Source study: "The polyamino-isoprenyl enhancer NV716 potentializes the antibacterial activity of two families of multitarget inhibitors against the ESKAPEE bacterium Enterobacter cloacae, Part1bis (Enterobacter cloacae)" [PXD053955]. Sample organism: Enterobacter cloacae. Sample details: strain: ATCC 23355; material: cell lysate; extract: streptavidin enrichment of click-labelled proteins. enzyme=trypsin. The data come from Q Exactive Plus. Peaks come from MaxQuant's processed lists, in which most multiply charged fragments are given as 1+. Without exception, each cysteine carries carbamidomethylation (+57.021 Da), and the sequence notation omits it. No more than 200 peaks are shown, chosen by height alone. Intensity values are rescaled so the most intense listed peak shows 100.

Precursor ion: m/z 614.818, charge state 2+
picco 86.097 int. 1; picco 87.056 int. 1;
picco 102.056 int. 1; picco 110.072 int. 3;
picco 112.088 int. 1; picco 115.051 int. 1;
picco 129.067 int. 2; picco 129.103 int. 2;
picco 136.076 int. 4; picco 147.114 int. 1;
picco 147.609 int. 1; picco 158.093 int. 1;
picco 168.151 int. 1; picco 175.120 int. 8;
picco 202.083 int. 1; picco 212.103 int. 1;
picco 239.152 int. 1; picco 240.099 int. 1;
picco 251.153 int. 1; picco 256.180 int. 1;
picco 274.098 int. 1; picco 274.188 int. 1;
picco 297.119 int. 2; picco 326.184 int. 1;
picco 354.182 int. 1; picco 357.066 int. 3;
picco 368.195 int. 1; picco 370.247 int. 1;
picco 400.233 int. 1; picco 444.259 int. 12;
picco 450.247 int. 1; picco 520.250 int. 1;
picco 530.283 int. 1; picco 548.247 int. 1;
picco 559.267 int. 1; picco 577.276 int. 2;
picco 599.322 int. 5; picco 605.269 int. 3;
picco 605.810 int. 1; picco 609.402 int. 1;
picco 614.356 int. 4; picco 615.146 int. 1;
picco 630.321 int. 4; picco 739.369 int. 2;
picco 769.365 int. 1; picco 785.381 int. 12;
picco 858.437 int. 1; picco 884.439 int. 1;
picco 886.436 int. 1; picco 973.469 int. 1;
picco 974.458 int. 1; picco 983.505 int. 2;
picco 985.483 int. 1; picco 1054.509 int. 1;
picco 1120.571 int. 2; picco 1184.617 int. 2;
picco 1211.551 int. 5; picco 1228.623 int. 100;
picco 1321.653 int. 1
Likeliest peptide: VRDIDADTPAR
Chance of being right: 99%
Other candidates: -
Modified residues: none; Theoretical neutral mass: 1227.6208 Da; Explained intensity: 26%; Cleavages seen: 7 of 10; Protein's organism: Enterobacter cloacae; Precursor neutral mass: 1227.621 Da; Order taken from the database: V1-R2, I4-D5, A6-D7
Fragment matches: 175.120: y1, 444.259: y4, 630.321: y6, 858.437: y8, 973.469: y9, 256.180: b2, 599.322: b5, 785.381: b7, 886.436: b8, 983.505: b9, 1054.509: b10, 158.093: y1-NH3, 326.184: y3-NH3, 239.152: b2-NH3, 354.182: b3-NH3, 605.810: p-H2O++, 86.097: imm L/I, 112.088: imm R-NH3